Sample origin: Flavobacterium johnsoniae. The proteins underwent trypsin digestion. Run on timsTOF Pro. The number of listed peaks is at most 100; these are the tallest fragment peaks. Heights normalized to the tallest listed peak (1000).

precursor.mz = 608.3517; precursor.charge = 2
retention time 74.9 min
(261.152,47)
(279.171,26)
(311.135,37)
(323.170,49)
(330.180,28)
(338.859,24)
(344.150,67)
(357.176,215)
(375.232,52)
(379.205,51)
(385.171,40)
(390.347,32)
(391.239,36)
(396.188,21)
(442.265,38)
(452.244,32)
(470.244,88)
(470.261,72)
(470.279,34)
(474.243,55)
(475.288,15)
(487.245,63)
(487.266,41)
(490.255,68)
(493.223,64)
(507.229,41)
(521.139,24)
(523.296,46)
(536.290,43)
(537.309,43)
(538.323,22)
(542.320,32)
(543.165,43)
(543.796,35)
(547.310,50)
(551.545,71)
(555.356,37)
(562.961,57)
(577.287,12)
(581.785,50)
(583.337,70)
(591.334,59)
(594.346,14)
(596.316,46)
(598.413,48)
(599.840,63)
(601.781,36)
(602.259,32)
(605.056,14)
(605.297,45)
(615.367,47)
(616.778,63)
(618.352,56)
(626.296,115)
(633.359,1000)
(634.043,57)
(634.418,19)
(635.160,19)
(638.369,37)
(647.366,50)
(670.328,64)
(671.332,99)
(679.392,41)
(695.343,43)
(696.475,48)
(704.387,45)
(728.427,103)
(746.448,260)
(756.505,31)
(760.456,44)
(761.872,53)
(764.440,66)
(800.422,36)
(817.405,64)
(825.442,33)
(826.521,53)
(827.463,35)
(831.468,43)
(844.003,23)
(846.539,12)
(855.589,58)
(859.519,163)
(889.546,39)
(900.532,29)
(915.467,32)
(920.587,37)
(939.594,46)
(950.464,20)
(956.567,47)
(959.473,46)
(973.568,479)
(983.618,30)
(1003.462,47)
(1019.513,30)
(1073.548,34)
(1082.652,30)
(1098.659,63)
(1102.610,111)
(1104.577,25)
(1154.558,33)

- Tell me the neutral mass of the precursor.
  1214.689 Da = 2 × (m/z − 1.00728).

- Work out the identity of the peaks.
  357.18 (b(3)); 442.27 (a(4)); 452.24 (b(4)-H2O); 470.26 (b(4)); 583.34 (b(5)); 599.84 (p-NH3++); 633.36 (y(5)); 728.43 (y(6)-H2O); 746.45 (y(6)); 827.46 (b(7)); 859.52 (y(7)); 973.57 (y(8)); 1102.61 (y(9))

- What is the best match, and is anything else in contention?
  IENLIPFIEK
Estimated confidence: high, 99%

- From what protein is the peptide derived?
  Nucleoside-diphosphate-sugar epimerase (SAMN05444388_10870, A0A1M5RA80), residues 94 to 103.

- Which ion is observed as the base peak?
  You are looking at y(5) at m/z 633.359, which corresponds to the last 5 residues (PFIEK), charge 1+.

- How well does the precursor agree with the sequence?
  The calculated value is m/z 608.3528, and the resulting error is -1.8 ppm.